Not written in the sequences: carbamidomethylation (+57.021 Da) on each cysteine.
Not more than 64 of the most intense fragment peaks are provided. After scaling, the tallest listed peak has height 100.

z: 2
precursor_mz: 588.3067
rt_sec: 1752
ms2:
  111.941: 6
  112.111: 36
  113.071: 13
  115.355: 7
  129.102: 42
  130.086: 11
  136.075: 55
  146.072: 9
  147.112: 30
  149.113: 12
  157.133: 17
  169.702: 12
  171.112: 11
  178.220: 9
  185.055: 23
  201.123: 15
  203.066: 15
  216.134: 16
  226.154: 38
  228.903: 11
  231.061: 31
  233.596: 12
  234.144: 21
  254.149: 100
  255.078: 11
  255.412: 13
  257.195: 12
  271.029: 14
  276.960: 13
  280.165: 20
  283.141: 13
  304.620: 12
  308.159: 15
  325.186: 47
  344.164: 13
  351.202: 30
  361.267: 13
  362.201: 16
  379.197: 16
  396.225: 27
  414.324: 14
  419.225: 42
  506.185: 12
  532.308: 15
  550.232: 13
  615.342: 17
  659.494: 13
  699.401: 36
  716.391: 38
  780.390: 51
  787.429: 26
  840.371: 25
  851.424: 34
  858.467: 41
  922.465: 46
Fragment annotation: y1 +K (147.112), y2 +S (234.144), y3 +Q (362.201), y4 +G (419.225), y5 +I (532.308), y7 +TM(ox) (780.390), y8 +A (851.424), y9 +A (922.465), b2 +(+26)-IN (254.149), b3 +A (325.186), b4 +A (396.225), y1-H2O (129.102), y1-NH3 (130.086), y2-H2O (216.134), y6-CH4SO (615.342), y7-CH4SO (716.391), y8-CH4SO (787.429), y9-CH4SO (858.467), b3-NH3 (308.159), b4-NH3 (379.197), a1 (112.111), a2 (226.154), int. IG (171.112)
Potential peptides:
  (+26)-INAATM(ox)IGQSK, probability 90%
Modified residues: an acetaldehyde adduct on the N-terminus and oxidation on M6; Calculated monoisotopic mass: 1174.6016 Da; Error: -2.3 ppm; Share of listed intensity explained: 58%; From protein: L-glutamate gamma-semialdehyde dehydrogenase (Fjoh_1753, A5FJ30); Observed mass: 1174.599 Da

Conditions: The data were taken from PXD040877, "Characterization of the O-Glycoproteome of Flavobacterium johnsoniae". The sample under study is from Flavobacterium johnsoniae UW101. Conditions of this sample: strain: UW101; extract: SDS-PAGE gel bands, trypsin digest. Cleaved with trypsin. Measured on Orbitrap Fusion Lumos.